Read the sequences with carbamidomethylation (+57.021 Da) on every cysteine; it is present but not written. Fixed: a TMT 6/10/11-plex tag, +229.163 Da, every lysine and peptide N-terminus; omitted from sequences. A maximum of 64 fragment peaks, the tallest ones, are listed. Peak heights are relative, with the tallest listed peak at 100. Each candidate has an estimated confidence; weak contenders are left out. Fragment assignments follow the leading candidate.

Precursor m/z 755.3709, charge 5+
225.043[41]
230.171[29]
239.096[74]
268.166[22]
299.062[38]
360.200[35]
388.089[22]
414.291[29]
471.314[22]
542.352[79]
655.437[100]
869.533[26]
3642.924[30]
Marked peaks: y3 +NAR at 360.20, b2 +AL at 414.29, b3 +G at 471.31, b4 +A at 542.35, b5 +L at 655.44, b7 +VD at 869.53, internal PGL at 268.17, intact tag at 230.17
Best hit: ALGALVDSCAPGLCPDWDSWDQTKPVDNAR
How sure: low
Measured neutral mass: 3771.818 Da

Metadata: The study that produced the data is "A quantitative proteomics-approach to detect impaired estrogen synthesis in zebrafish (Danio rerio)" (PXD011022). Biological source: Danio rerio. The sample: material: testis; time: 21 days exposure. The digest was prepared with trypsin. These spectra were measured on Q Exactive.